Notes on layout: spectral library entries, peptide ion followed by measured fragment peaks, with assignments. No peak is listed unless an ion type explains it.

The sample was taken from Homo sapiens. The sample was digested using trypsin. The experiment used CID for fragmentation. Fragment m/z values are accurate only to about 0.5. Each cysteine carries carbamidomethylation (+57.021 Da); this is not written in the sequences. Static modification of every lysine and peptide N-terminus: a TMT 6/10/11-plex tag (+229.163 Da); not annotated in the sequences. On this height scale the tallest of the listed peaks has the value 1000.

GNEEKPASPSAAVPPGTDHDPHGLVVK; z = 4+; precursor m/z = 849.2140
376.42/71 <y1+>
475.48/132 <y2+>
508.95/72 <b5++>
574.43/116 <y3+>
615.95/213 <y9++>
636.48/203 <b8++>
687.63/97 <y4+>
744.58/213 <y5+>
745.53/112 <y5+ 13C>
763.86/142 <b11++>
799.54/1000 <b12++>
806.33/1000 <b20+++>
974.58/60 <b16++>
978.66/602 <y7+>
979.74/310 <y7+ 13C>
1082.76/172 <b18++>
1208.85/523 <b20++>
1697.06/116 <b13+>
Certainty: 99%